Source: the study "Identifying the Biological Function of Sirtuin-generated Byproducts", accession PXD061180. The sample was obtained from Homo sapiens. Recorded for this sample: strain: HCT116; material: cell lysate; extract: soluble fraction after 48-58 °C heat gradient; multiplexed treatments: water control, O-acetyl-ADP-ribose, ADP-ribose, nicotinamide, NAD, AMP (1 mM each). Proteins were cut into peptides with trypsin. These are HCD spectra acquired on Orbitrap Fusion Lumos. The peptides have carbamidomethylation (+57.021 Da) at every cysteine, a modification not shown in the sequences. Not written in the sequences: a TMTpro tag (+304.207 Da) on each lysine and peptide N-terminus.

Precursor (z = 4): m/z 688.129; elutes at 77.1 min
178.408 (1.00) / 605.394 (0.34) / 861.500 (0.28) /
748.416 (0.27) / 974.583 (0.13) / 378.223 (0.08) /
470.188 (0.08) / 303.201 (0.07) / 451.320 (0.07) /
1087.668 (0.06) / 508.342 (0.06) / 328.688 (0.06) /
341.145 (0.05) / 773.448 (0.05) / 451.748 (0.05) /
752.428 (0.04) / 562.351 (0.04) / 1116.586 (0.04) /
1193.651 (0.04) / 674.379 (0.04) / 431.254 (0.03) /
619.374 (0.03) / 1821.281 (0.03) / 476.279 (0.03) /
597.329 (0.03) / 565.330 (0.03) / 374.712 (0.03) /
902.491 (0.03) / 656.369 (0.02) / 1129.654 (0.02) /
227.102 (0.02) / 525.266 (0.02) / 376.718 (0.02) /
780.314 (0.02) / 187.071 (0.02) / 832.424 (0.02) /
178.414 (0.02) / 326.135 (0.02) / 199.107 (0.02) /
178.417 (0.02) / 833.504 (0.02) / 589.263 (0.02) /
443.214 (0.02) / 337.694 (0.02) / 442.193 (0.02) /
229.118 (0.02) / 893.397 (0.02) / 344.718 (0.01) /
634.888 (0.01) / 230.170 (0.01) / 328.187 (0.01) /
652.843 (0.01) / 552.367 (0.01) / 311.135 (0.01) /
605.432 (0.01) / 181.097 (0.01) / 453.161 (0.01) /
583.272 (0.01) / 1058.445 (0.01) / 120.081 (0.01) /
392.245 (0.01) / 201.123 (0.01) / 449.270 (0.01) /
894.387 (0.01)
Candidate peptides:
1) SGLGELILPENEPGSSIM[Oxidation]PGK 0.99
Elemental formula: C108[13C]14H203N25[15N]4O39S
Cleavages seen: 13 of 20
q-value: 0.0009
Protein: Fumarate hydratase, mitochondrial (FH, P07954)
Protein positions: 351-371
Observed mass: 2748.487 Da
Peak annotations:
- 187.071: internal-GE
- 199.107: internal-PE-CO
- 201.123: internal-SI
- 227.102: internal-PE
- 303.201: y3++
- 341.145: internal-PEN
- 344.718: y4-CH4SO++
- 376.718: y4++
- 392.245: b1
- 431.254: b2-H2O
- 449.270: b2
- 451.320: y1
- 470.188: internal-PENE
- 508.342: y2
- 562.351: b3
- 565.330: y9-CH4SO++
- 589.263: internal-PGSSIM[Oxidation]
- 597.329: y9++
- 605.394: y3
- 619.374: b4
- 652.843: y10-H2O++
- 748.416: b5
- 752.428: y4
- 833.504: a6
- 861.500: b6
- 974.583: b7
- 1087.668: b8
- 1129.654: y9-CH4SO
- 1193.651: y9